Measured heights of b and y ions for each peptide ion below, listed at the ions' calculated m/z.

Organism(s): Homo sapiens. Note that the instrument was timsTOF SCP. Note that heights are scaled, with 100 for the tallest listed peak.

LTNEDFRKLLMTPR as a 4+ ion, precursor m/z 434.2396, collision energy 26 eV
(272.172, 32) <y(2)+>
(329.182, 45) <b(3)+>
(373.219, 60) <y(3)+>
(458.225, 33) <b(4)+>
(504.260, 68) <y(4)+>
(581.350, 60) <y(9)++>
(617.344, 55) <y(5)+>
(638.863, 80) <y(10)++>
(703.385, 86) <y(11)++>
(730.428, 19) <y(6)+>
(760.406, 99) <y(12)++>
(858.523, 100) <y(7)+>
(876.421, 12) <b(7)+>

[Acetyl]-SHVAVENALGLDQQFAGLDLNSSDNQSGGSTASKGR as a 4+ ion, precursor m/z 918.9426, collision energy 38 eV
(232.140, 26) <y(2)+>
(267.109, 37) <b(2)+>
(366.177, 46) <b(3)+>
(390.188, 45) <b(7)++>
(425.706, 48) <b(8)++>
(437.214, 16) <b(4)+>
(447.267, 46) <y(4)+>
(482.248, 55) <b(9)++>
(510.759, 38) <b(10)++>
(518.305, 25) <y(5)+>
(536.283, 61) <b(5)+>
(567.301, 30) <b(11)++>
(575.284, 32) <y(12)++>
(619.352, 27) <y(6)+>
(665.325, 50) <b(6)+>
(688.844, 49) <b(13)++>
(706.384, 22) <y(7)+>
(719.829, 29) <y(15)++>
(752.873, 14) <b(14)++>
(763.406, 29) <y(8)+>
(776.851, 29) <y(16)++>
(779.368, 38) <b(7)+>
(820.427, 46) <y(9)+>
(826.407, 33) <b(15)++>
(833.393, 45) <y(17)++>
(850.405, 57) <b(8)+>
(890.437, 46) <b(17)++>
(890.906, 54) <y(18)++>
(907.459, 13) <y(10)+>
(947.448, 22) <y(19)++>
(963.489, 15) <b(9)+>
(975.959, 100) <y(20)++>
(1004.492, 11) <b(19)++>
(1011.478, 39) <y(21)++>
(1020.511, 27) <b(10)+>
(1035.518, 23) <y(11)+>
(1085.012, 17) <y(22)++>
(1149.041, 34) <y(23)++>
(1149.561, 48) <y(12)+>
(1248.622, 11) <b(12)+>
(1270.584, 58) <y(25)++>

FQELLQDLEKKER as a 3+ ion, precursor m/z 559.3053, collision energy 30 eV
(276.134, 19) <b(2)+>
(280.679, 27) <y(4)++>
(304.162, 24) <y(2)+>
(401.743, 39) <y(6)++>
(405.177, 25) <b(3)+>
(432.257, 30) <y(3)+>
(459.256, 9) <y(7)++>
(518.261, 14) <b(4)+>
(523.285, 24) <y(8)++>
(560.352, 61) <y(4)+>
(579.828, 71) <y(9)++>
(631.345, 7) <b(5)+>
(636.370, 23) <y(10)++>
(689.394, 24) <y(5)+>
(700.891, 40) <y(11)++>
(764.920, 100) <y(12)++>
(802.478, 13) <y(6)+>
(917.505, 35) <y(7)+>
(1045.564, 16) <y(8)+>
(1158.648, 17) <y(9)+>

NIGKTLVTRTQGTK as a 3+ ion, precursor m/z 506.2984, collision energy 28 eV
(305.182, 50) <y(3)+>
(396.222, 28) <y(7)++>
(413.251, 23) <b(4)+>
(433.241, 23) <y(4)+>
(445.756, 42) <y(8)++>
(502.298, 81) <y(9)++>
(514.298, 43) <b(5)+>
(534.288, 52) <y(5)+>
(552.822, 18) <y(10)++>
(606.857, 30) <b(11)++>
(616.870, 33) <y(11)++>
(627.382, 32) <b(6)+>
(645.380, 100) <y(12)++>
(690.389, 50) <y(6)+>
(791.437, 45) <y(7)+>
(890.505, 7) <y(8)+>
(1003.589, 19) <y(9)+>

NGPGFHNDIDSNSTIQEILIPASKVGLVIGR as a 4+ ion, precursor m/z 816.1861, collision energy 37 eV
(534.231, 69) <b(10)++>
(548.846, 67) <y(11)++>
(605.388, 72) <y(12)++>
(614.398, 44) <y(6)+>
(634.768, 91) <b(12)++>
(661.930, 59) <y(13)++>
(678.284, 71) <b(13)++>
(713.467, 48) <y(7)+>
(718.472, 100) <y(14)++>
(724.316, 26) <b(7)+>
(728.808, 67) <b(14)++>
(782.993, 52) <y(15)++>
(847.022, 51) <y(16)++>
(928.594, 48) <y(9)+>
(952.427, 22) <b(9)+>
(997.604, 79) <y(19)++>
(1096.684, 10) <y(11)+>
(1268.529, 11) <b(12)+>

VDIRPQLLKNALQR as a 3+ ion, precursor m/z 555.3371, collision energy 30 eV
(303.178, 48) <y(2)+>
(355.203, 15) <b(6)++>
(365.222, 31) <y(6)++>
(478.306, 100) <y(8)++>
(484.288, 48) <b(4)+>
(487.299, 75) <y(4)+>
(590.862, 45) <y(10)++>
(601.342, 58) <y(5)+>
(624.875, 56) <b(11)++>
(709.399, 26) <b(6)+>
(729.437, 42) <y(6)+>
(782.968, 31) <y(13)++>
(822.483, 31) <b(7)+>
(842.521, 32) <y(7)+>
(935.567, 31) <b(8)+>

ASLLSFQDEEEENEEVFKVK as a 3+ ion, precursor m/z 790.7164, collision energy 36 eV
(246.181, 67) <y(2)+>
(272.160, 82) <b(3)+>
(374.276, 61) <y(3)+>
(385.245, 65) <b(4)+>
(439.753, 58) <y(7)++>
(472.277, 42) <b(5)+>
(521.345, 100) <y(4)+>
(619.345, 27) <b(6)+>
(620.413, 47) <y(5)+>
(625.817, 58) <y(10)++>
(749.456, 43) <y(6)+>
(812.373, 66) <y(13)++>
(876.402, 68) <y(14)++>
(878.498, 49) <y(7)+>
(949.936, 69) <y(15)++>
(992.541, 29) <y(8)+>
(993.452, 62) <y(16)++>
(1049.994, 32) <y(17)++>
(1106.536, 33) <y(18)++>
(1121.584, 43) <y(9)+>
(1150.052, 42) <y(19)++>
(1250.626, 44) <y(10)+>

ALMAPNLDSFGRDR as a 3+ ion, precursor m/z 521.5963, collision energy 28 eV
(316.169, 30) <b(3)+>
(369.188, 100) <y(6)++>
(426.702, 33) <y(7)++>
(446.247, 32) <y(3)+>
(483.244, 25) <y(8)++>
(503.268, 39) <y(4)+>
(540.265, 53) <y(9)++>
(588.791, 55) <y(10)++>
(624.310, 35) <y(11)++>
(650.337, 28) <y(5)+>
(689.830, 65) <y(12)++>
(694.835, 27) <b(13)++>
(737.369, 22) <y(6)+>
(746.372, 41) <y(13)++>
(965.480, 35) <y(8)+>

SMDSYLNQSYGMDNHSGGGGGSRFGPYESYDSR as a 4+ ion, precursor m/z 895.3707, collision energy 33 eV
(219.080, 53) <b(2)+>
(262.151, 100) <y(2)+>
(334.107, 42) <b(3)+>
(421.139, 82) <b(4)+>
(540.241, 26) <y(4)+>
(584.202, 90) <b(5)+>
(627.273, 56) <y(5)+>
(697.286, 82) <b(6)+>
(760.842, 27) <y(13)++>
(789.353, 73) <y(14)++>
(811.329, 41) <b(7)+>
(874.885, 69) <y(17)++>
(918.401, 62) <y(18)++>
(939.388, 56) <b(8)+>
(986.930, 58) <y(19)++>
(1026.420, 20) <b(9)+>
(1073.453, 14) <y(9)+>
(1101.465, 87) <y(21)++>